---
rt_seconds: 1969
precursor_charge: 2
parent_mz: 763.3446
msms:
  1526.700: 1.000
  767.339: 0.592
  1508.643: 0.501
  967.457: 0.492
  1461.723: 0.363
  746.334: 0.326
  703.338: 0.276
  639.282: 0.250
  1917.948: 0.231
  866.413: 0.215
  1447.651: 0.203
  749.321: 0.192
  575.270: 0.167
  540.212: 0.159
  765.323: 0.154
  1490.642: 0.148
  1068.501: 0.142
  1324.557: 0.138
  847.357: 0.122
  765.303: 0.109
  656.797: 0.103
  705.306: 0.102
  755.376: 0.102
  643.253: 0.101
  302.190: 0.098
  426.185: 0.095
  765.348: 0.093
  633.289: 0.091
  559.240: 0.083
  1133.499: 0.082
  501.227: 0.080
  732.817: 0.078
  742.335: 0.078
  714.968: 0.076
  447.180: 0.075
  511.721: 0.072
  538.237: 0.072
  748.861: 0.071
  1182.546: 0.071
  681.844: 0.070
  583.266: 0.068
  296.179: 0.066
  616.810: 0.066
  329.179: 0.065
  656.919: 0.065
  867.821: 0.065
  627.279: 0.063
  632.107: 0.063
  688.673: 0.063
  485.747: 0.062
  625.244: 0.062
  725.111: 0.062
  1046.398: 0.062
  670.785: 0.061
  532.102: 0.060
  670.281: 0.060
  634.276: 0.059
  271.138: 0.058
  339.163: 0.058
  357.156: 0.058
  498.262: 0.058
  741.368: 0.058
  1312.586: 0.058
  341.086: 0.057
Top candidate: VDENTTVQVDM[Oxidation]MK (0.50); VDENTTVQVDMM[Oxidation]K (0.45)
Ions assigned (first sequence):
540.212  y4
639.282  y5
767.339  y6
866.413  y7
967.457  y8
1068.501  y9
1182.546  y10
559.240  b5
703.338  y6-CH4SO
583.266  y10-NH3++
643.253  b6-NH3
329.179  internal TVQ

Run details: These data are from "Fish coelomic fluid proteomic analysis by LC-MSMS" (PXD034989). Proteolysis: trypsin. Instrument = timsTOF Pro.